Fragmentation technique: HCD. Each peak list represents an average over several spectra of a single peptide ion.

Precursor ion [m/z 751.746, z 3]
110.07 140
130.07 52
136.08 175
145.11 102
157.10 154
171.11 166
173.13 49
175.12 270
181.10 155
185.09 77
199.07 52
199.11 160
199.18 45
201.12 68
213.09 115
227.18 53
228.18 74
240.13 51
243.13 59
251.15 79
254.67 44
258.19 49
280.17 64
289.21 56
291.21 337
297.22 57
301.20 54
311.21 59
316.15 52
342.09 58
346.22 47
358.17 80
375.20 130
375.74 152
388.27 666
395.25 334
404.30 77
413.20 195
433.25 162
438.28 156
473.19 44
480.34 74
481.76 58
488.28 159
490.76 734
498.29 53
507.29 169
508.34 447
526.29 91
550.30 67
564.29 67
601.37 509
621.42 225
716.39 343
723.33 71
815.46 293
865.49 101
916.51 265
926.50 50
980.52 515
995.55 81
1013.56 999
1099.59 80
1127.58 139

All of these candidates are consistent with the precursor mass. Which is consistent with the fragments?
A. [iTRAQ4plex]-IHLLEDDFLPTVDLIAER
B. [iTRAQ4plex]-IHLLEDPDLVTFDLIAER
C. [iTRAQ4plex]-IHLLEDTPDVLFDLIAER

(A)
Matched fragment ions of the b and y series: 22 for A, 15 for B and 14 for C.

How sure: 0.99
Ions assigned:
immonium H 110.07
whole tag 145.11
int. PT-CO 171.11
int. TV-CO 173.13
y1 175.12
int. PT-H2O 181.10
int. PT 199.11
int. LL-CO 199.18
int. TV 201.12
int. LL 227.18
int. LE 243.13
int. HL 251.15
b3^2 254.67
b1 258.19
b4^2 311.21
int. TVD 316.15
y3-NH3 358.17
y3 375.20
b5^2 375.74
b2 395.25
int. PTVD 413.20
b6^2 433.25
int. LEDD 473.19
a3 480.34
b7-H2O^2 481.76
y4 488.28
b7^2 490.76
y9^2 507.29
b3 508.34
int. PTVDL 526.29
b8^2 564.29
y5 601.37
b4 621.42
y6 716.39
y7 815.46
b6 865.49
y8 916.51
b7 980.52
y9-H2O 995.55
y9 1013.56
a8 1099.59
b8 1127.58